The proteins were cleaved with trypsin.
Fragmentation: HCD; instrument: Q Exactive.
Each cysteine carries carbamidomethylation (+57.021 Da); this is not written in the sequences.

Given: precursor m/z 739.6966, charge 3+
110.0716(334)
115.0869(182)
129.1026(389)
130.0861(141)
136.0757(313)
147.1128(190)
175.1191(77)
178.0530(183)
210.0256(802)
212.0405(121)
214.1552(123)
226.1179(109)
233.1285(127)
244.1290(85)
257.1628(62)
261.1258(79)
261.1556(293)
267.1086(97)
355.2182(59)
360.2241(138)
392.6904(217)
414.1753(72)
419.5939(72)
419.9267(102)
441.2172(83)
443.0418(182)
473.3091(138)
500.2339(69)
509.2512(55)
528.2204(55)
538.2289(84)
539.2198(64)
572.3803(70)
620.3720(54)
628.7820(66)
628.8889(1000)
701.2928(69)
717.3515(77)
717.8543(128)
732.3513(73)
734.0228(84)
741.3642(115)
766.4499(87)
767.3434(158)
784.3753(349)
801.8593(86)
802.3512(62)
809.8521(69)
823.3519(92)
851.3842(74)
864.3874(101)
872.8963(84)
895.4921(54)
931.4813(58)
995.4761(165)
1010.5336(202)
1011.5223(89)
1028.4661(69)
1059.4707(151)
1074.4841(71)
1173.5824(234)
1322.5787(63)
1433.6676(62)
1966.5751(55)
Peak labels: y(1) 147.1128; y(2) 261.1556; y(3) 360.2241; y(4) 473.3091; y(5) 572.3803; y(6)²⁺ 355.2182; y(7) 766.4499; y(8) 895.4921; y(9) 1010.5336; y(10) 1173.5824; y(12)²⁺ 717.3515; b(2) 257.1628; b(6) 784.3753; b(6)²⁺ 392.6904; b(7)²⁺ 441.2172; b(10) 1322.5787; b(13)²⁺ 823.3519; b(14)²⁺ 872.8963; y(1)-H2O 129.1026; y(1)-NH3 130.0861; y(2)-NH3 244.1290; b(6)-NH3 767.3434; b(7)-NH3 864.3874; p-NH3³⁺ 734.0228; internal EHF 414.1753; internal EHFN 528.2204; internal NPYY 538.2289; H immonium 110.0716; Y immonium 136.0757; y(12)²⁺ 13C 717.8543
Candidate: VR(cit)EHFNPYYDEGHVIVNK
ID confidence: moderate, 70%
Also possible: VREHFN(deam)PYYDEGHVIVNK (very low, 15%)
Too few site-determining ions to place the modification firmly.
Measured neutral mass: 2216.068 Da